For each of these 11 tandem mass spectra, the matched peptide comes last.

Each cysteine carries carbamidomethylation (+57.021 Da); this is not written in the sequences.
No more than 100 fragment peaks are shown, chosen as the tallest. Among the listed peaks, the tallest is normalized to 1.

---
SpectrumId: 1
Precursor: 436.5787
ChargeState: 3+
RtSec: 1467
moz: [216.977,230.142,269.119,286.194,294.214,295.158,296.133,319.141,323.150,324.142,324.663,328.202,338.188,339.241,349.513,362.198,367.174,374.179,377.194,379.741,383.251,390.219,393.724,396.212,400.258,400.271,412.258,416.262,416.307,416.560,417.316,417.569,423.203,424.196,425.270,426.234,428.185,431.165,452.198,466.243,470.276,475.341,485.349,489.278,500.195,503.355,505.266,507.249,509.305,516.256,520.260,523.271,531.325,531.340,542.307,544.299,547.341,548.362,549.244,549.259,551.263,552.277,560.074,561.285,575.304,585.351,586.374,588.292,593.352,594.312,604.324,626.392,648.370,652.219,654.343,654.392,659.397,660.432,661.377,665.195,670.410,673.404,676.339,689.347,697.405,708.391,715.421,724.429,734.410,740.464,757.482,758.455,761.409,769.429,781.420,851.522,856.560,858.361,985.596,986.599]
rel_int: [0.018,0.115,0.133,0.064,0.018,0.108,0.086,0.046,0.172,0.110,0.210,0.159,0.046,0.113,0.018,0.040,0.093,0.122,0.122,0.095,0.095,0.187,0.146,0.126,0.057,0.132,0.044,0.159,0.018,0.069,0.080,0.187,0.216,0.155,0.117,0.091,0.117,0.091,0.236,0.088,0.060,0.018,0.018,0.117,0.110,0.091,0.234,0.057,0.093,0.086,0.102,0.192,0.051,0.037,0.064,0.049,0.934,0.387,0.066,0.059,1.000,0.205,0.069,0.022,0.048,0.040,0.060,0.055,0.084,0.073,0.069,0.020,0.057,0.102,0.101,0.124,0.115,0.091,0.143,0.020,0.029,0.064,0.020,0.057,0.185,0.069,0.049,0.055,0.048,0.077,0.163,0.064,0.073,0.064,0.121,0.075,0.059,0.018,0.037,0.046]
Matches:
  GAGHEVPLFKPR - fairly high, 90%
Backbone bonds with an ion: 6 of 11
Measured neutral mass: 1306.714 Da
Explained peaks: [(551.26, "b6"), (547.34, "y4"), (452.20, "b5"), (423.20, "internal GHEV"), (324.66, "b7^2"), (523.27, "a6"), (323.15, "b4"), (757.48, "y6"), (424.20, "a5"), (400.27, "y3"), (660.43, "y5"), (761.41, "b8"), (856.56, "y7"), (985.60, "y8")]

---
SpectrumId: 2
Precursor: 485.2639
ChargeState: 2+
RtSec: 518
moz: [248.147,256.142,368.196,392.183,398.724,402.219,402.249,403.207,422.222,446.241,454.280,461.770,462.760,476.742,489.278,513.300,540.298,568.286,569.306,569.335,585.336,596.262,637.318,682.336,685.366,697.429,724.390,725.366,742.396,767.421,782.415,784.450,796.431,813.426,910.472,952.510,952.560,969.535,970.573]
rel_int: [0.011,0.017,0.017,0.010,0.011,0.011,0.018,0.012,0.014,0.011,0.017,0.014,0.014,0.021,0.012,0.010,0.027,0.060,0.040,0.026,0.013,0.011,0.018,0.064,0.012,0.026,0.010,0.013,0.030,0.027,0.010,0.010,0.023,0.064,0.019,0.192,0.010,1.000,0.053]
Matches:
  RAGPGENLR - fairly high, 90%
Backbone bonds with an ion: 5 of 8
Measured neutral mass: 968.513 Da
Explained peaks: [(969.54, "precursor"), (813.43, "y8"), (682.34, "b7"), (568.29, "b6"), (742.40, "y7"), (402.25, "y3"), (422.22, "b5-NH3"), (725.37, "y7-NH3"), (685.37, "y6")]

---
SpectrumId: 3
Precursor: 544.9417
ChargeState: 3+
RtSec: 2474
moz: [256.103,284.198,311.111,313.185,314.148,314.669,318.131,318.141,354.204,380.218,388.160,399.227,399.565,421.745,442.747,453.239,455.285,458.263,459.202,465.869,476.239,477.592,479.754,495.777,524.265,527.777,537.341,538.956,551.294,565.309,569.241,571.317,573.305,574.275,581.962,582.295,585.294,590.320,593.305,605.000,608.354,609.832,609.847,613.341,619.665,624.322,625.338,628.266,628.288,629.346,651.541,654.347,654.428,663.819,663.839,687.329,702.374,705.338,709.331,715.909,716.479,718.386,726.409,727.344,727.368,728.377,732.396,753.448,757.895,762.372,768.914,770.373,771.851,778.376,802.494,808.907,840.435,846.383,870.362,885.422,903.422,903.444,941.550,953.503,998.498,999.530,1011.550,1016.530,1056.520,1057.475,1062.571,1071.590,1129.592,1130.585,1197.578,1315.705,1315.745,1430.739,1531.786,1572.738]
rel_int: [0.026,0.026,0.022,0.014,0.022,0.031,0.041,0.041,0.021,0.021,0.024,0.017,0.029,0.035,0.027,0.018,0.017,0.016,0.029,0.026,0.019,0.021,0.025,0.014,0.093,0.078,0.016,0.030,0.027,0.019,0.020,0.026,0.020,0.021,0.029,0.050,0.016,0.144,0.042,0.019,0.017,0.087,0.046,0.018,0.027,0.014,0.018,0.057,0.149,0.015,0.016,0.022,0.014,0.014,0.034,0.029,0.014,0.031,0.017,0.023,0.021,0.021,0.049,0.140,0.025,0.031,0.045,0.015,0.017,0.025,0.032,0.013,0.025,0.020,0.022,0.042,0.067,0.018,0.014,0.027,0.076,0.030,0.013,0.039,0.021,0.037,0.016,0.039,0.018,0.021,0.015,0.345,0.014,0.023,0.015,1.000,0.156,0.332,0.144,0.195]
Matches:
  TTDPFPLRDPNFGR - fairly high, 90%
Backbone bonds with an ion: 7 of 13
Measured neutral mass: 1631.803 Da
Explained peaks: [(1315.71, "y11"), (1071.59, "y9"), (1430.74, "y12"), (590.32, "y5"), (1531.79, "y13"), (609.83, "y10^2"), (527.78, "y9-NH3^2"), (318.13, "b3"), (705.34, "y6"), (687.33, "y6-H2O"), (476.24, "y4-NH3"), (757.90, "y13-NH3^2")]

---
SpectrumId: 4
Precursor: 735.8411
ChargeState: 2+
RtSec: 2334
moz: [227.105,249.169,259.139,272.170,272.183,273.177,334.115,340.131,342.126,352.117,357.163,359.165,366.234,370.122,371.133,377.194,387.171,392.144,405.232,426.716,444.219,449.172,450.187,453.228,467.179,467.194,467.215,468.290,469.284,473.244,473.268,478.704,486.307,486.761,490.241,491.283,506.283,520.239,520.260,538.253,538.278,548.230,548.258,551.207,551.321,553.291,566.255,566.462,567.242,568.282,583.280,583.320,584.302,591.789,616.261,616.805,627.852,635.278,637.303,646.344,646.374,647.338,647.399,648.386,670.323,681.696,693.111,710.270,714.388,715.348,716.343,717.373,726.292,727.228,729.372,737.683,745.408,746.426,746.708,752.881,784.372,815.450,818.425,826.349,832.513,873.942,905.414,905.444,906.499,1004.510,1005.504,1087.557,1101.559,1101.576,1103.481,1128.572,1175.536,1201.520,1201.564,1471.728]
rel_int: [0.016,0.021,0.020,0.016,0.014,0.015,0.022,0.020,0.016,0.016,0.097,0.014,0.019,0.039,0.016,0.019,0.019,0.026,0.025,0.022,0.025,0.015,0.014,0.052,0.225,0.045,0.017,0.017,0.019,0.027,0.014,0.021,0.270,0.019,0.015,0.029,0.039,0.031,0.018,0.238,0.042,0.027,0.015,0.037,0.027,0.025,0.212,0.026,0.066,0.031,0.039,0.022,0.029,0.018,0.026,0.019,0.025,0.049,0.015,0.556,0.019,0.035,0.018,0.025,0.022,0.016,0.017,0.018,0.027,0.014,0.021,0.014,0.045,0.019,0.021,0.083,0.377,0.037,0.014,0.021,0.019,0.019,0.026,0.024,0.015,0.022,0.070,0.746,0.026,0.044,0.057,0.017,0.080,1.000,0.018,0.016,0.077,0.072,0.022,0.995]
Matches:
  (-17.03)-QEEPVCVCPTLR - high, 99%
Backbone bonds with an ion: 6 of 11
Measured neutral mass: 1469.668 Da
Explained peaks: [(905.44, "y7"), (646.34, "y5"), (745.41, "y6"), (486.31, "y4"), (538.25, "a5"), (467.18, "b4"), (566.26, "b5"), (357.16, "internal PVC"), (1101.56, "y9"), (453.23, "y7^2"), (726.29, "b6"), (1004.51, "y8"), (370.12, "b3"), (548.23, "b5-H2O"), (616.26, "internal PVCVC"), (444.22, "y7-H2O^2"), (469.28, "y4-NH3"), (468.29, "y4-H2O"), (352.12, "b3-H2O"), (342.13, "a3"), (449.17, "b4-H2O")]

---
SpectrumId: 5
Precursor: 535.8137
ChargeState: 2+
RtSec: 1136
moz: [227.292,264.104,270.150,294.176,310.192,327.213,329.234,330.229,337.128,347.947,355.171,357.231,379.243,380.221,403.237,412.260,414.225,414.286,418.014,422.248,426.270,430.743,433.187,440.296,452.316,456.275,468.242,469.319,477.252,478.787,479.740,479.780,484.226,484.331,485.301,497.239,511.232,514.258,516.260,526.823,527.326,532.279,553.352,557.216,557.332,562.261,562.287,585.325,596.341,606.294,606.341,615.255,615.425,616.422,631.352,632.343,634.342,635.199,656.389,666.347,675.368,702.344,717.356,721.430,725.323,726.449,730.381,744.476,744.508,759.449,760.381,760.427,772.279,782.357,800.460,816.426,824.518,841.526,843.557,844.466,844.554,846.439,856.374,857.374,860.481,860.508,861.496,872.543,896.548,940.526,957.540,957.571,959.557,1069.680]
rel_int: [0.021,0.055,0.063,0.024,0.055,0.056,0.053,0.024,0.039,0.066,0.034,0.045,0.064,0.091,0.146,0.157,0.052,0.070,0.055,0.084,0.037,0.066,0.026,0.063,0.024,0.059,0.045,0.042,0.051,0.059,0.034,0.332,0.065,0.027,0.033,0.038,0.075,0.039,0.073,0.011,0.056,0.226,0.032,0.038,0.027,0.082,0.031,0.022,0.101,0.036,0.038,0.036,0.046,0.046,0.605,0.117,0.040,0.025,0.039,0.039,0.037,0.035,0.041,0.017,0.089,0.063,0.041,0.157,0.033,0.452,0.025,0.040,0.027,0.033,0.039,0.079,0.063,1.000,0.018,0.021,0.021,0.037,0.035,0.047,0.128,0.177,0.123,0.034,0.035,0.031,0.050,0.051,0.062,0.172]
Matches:
  IPTKVEVER - high, 98%
Backbone bonds with an ion: 6 of 8
Measured neutral mass: 1069.613 Da
Explained peaks: [(631.35, "y5"), (759.45, "y6"), (532.28, "y4"), (403.24, "y3"), (860.48, "y7"), (380.22, "y6^2"), (430.74, "y7^2"), (440.30, "b4"), (957.54, "y8"), (514.26, "y4-H2O"), (940.53, "y8-NH3"), (294.18, "b3-H2O"), (526.82, "precursor-H2O^2")]

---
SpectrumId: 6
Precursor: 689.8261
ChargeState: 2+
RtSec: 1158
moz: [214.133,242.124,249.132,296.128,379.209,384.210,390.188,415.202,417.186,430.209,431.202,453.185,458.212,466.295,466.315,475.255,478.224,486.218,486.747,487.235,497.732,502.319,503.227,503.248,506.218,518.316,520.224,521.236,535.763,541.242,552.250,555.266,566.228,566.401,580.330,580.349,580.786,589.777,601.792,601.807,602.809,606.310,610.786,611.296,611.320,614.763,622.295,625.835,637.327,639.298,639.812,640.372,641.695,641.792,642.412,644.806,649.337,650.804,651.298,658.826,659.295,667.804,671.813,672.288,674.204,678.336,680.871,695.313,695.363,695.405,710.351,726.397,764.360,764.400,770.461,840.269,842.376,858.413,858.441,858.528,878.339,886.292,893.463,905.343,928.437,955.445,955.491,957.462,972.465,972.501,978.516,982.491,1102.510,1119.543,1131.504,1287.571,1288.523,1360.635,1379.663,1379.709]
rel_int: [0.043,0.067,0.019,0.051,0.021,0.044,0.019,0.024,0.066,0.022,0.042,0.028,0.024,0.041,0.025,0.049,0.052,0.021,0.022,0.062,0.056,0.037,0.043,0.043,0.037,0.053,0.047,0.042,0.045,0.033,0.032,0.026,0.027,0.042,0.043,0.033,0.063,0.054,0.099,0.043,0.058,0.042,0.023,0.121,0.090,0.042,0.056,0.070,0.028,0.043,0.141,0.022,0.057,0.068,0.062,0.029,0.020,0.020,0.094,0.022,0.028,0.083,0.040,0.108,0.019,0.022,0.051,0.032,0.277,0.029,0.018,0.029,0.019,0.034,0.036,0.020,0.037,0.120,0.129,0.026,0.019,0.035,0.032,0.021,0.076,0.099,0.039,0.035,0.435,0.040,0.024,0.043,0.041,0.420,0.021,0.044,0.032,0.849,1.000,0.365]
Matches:
  TGTFNYDNKYR - high, 98%
Backbone bonds with an ion: 6 of 10
Measured neutral mass: 1377.638 Da
Explained peaks: [(972.47, "y7"), (1119.54, "y8"), (858.41, "y6"), (601.79, "y9-H2O^2"), (955.45, "y7-NH3"), (478.22, "y7-NH3^2"), (639.30, "y10^2"), (503.23, "b5-H2O"), (580.33, "y4"), (521.24, "b5"), (1102.51, "y8-NH3"), (610.79, "y9^2")]

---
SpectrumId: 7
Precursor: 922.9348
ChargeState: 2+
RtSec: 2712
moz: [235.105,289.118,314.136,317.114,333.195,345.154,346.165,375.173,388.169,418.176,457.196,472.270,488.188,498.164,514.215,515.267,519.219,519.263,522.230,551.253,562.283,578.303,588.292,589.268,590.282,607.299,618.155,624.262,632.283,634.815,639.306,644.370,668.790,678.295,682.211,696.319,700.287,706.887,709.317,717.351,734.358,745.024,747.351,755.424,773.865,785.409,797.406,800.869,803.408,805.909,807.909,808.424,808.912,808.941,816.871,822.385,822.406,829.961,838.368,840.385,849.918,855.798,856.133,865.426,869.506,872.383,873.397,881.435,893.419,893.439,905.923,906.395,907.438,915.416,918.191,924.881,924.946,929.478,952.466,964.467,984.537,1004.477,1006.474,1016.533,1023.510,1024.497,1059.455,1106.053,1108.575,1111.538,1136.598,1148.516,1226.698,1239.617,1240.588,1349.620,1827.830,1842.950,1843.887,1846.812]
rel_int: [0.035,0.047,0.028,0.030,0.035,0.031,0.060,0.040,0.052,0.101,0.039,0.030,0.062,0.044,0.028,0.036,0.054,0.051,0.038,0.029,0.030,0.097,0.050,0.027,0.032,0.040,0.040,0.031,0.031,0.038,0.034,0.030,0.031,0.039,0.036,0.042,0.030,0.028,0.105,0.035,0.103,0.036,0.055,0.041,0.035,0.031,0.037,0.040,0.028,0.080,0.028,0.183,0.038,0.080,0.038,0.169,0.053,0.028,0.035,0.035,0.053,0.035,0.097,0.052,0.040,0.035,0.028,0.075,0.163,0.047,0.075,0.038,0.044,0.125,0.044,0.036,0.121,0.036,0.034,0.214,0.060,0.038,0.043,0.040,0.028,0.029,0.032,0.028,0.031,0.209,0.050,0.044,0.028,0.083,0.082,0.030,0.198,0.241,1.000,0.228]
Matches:
  FSNSGLQFAALSCEASR - fairly high, 90%
Backbone bonds with an ion: 6 of 16
Measured neutral mass: 1843.855 Da
Explained peaks: [(964.47, "y9"), (1111.54, "y10"), (822.39, "y7"), (893.42, "y8"), (734.36, "b7"), (418.18, "b4-H2O"), (881.44, "b8"), (588.29, "b6-H2O"), (1136.60, "b11"), (1006.47, "b10-NH3"), (333.20, "y3"), (952.47, "b9"), (1023.51, "b10"), (589.27, "b6-NH3")]

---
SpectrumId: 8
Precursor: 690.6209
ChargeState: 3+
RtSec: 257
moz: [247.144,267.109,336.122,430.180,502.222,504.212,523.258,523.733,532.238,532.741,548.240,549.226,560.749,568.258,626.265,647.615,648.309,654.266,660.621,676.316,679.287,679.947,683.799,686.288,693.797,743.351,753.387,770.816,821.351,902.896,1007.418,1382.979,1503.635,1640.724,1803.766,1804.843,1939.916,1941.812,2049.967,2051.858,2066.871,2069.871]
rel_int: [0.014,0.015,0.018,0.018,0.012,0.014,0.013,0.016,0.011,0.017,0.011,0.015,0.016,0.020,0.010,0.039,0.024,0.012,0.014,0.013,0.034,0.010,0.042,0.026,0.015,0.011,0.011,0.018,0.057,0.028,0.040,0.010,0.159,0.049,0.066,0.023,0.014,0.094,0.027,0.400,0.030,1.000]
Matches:
  EHYHHACKGECEYHGR - fairly high, 90%
Backbone bonds with an ion: 9 of 15
Measured neutral mass: 2068.841 Da
Explained peaks: [(2069.87, "precursor"), (1503.64, "y12"), (1803.77, "y14"), (821.35, "y6"), (1640.72, "y13"), (683.80, "y11^2"), (1007.42, "y8"), (647.62, "y15^3"), (686.29, "b5-H2O"), (568.26, "y9^2"), (430.18, "b3"), (560.75, "b9^2"), (523.73, "b8-NH3^2"), (549.23, "b4-H2O"), (267.11, "b2"), (504.21, "y8^2"), (532.24, "b8^2")]

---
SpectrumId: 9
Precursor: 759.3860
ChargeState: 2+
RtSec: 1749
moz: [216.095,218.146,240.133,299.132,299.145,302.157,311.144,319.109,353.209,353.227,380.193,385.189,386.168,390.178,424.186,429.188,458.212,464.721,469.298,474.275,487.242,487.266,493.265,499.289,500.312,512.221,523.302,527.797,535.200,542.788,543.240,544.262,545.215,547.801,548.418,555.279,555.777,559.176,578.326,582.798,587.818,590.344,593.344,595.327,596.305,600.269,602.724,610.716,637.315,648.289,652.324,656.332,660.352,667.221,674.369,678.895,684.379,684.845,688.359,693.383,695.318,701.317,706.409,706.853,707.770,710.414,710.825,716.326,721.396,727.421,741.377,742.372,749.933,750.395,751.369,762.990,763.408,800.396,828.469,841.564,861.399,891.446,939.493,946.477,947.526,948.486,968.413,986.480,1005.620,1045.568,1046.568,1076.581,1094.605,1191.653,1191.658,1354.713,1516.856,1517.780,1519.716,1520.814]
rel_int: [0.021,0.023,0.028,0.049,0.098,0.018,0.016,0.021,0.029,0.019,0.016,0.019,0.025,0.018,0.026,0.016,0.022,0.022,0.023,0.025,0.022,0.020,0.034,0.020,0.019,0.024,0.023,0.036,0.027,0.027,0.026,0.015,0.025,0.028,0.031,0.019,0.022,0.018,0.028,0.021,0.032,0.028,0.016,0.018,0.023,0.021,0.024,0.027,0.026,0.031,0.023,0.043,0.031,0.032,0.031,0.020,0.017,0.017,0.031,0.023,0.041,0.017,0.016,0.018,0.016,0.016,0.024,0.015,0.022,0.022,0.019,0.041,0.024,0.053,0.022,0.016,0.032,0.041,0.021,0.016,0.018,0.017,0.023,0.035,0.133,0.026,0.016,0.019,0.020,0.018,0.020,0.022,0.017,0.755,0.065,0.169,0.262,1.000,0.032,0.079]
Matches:
  YYPFGKGSGSEVVK - fairly high, 90%
Backbone bonds with an ion: 4 of 13
Measured neutral mass: 1516.757 Da
Explained peaks: [(1517.78, "precursor"), (1191.65, "y12"), (1354.71, "y13"), (947.53, "y10"), (299.15, "a2"), (750.40, "precursor-H2O^2"), (587.82, "y12-NH3^2"), (688.36, "y7-NH3"), (547.80, "y11^2"), (424.19, "b3"), (1076.58, "y11-H2O"), (1094.61, "y11")]

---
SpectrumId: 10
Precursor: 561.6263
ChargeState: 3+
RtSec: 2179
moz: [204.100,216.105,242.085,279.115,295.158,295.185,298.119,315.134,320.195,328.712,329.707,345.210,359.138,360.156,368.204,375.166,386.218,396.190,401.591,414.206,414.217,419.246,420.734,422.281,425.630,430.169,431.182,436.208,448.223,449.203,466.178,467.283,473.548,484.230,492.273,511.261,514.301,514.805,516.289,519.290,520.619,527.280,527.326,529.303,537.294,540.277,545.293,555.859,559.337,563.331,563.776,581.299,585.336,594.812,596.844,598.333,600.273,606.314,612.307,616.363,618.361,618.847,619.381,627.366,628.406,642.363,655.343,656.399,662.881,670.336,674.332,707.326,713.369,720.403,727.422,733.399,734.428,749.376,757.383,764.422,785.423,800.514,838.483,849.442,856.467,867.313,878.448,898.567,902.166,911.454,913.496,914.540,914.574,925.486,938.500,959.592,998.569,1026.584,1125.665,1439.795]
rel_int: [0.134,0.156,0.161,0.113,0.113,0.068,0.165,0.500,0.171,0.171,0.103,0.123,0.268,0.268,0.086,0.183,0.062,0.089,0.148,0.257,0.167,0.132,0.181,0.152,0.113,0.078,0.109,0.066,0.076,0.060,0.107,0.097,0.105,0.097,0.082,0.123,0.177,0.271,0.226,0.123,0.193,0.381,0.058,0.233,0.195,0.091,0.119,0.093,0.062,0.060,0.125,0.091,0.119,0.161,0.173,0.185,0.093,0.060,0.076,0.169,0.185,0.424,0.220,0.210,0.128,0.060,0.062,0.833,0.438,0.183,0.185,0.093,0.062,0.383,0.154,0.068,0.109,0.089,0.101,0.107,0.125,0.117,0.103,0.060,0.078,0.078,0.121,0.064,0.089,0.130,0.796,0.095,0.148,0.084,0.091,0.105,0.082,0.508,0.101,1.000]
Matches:
  GWDAQVLGEAPHKFK - high, 99%
Backbone bonds with an ion: 11 of 14
Measured neutral mass: 1681.857 Da
Explained peaks: [(1439.80, "y13"), (656.40, "y5"), (913.50, "y8"), (1026.58, "y9"), (315.13, "internal DAQ"), (662.88, "y12^2"), (618.85, "y11-NH3^2"), (720.40, "y13^2"), (359.14, "b3"), (414.21, "internal DAQV"), (627.37, "y11^2"), (618.36, "y11-H2O^2"), (727.42, "y6"), (422.28, "y3"), (1125.67, "y10"), (430.17, "b4"), (856.47, "y7"), (559.34, "y4"), (563.33, "y10^2")]

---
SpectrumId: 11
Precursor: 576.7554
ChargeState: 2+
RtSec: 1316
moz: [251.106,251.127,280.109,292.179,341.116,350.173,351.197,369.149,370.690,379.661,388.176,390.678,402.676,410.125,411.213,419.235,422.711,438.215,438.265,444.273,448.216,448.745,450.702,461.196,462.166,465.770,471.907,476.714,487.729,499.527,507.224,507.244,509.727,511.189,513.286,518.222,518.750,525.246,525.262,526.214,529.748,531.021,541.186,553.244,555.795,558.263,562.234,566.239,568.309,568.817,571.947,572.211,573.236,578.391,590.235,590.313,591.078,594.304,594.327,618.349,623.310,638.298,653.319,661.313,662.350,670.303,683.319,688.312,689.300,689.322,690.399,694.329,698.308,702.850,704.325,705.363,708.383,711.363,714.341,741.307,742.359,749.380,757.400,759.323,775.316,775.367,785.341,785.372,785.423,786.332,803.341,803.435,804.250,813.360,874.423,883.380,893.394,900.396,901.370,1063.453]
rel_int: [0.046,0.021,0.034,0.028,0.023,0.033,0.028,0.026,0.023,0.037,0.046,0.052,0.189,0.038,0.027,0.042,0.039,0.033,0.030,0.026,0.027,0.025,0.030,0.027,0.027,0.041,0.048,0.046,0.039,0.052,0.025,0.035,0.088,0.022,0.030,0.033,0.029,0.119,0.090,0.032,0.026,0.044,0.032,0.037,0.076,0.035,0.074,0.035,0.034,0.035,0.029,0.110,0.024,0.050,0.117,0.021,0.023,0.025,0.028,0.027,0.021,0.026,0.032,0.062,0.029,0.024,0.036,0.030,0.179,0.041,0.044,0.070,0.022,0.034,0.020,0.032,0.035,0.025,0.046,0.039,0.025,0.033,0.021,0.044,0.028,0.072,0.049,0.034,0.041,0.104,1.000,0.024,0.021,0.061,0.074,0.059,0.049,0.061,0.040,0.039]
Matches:
  DYSSHVNPYA - fairly high, 90%
Backbone bonds with an ion: 6 of 9
Measured neutral mass: 1151.496 Da
Explained peaks: [(803.34, "b7"), (689.30, "b6"), (590.24, "b5"), (572.21, "b5-H2O"), (562.23, "a5"), (874.42, "y8"), (900.40, "b8"), (883.38, "b8-NH3"), (785.34, "b7-H2O"), (251.11, "a2"), (1063.45, "b9"), (683.32, "y6-NH3"), (350.17, "y3"), (438.22, "internal SHVN"), (450.70, "b8^2")]

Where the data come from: Material from Arabidopsis thaliana was analysed. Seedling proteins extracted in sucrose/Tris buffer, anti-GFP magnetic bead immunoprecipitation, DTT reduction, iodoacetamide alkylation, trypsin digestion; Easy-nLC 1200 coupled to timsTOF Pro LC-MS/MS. Sample details: material: seedlings; time: 10 days; extract: anti-GFP immunoprecipitation. The proteins had been digested by trypsin. The instrument in this experiment was timsTOF Pro; ions were fragmented by CID.